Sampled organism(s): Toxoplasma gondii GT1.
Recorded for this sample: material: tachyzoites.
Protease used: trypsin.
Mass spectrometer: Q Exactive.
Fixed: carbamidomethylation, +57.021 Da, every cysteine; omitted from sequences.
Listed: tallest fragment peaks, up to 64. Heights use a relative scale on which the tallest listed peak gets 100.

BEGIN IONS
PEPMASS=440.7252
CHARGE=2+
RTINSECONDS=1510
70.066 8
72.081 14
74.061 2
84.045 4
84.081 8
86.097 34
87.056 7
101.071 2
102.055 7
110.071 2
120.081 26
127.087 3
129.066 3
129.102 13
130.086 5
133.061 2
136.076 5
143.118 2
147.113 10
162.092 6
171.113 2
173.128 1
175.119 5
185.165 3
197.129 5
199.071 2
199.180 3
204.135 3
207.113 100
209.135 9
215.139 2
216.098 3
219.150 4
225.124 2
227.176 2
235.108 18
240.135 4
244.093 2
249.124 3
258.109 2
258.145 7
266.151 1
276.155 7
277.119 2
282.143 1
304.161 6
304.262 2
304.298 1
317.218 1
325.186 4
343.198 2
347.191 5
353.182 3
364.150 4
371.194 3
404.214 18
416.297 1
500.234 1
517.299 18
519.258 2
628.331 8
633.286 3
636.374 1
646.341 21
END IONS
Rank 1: SFELGAEK, 0.99
PTMs: none | Calculated monoisotopic mass: 879.4338 Da | Matched intensity: 72% | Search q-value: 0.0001 | Neutral mass: 879.436 Da | Stretches of unproven order: S1-F2
What each peak is: 147.113 = y1 +K, 276.155 = y2 +E, 347.191 = y3 +A, 404.214 = y4 +G, 517.299 = y5 +L, 646.341 = y6 +E, 235.108 = b2 +SF, 364.150 = b3 +E, 129.102 = y1-H2O, 130.086 = y1-NH3, 258.145 = y2-H2O, 628.331 = y6-H2O, 207.113 = a2, 101.071 = int GA-CO, 129.066 = int GA, 143.118 = int LG-CO, 171.113 = int LG, 249.124 = int FE-CO, 258.109 = int GAE, 277.119 = int FE, 371.194 = int ELGA, 84.045 = imm. E-H2O, 84.081 = imm. K-NH3, 86.097 = imm. L/I, 102.055 = imm. E, 120.081 = imm. F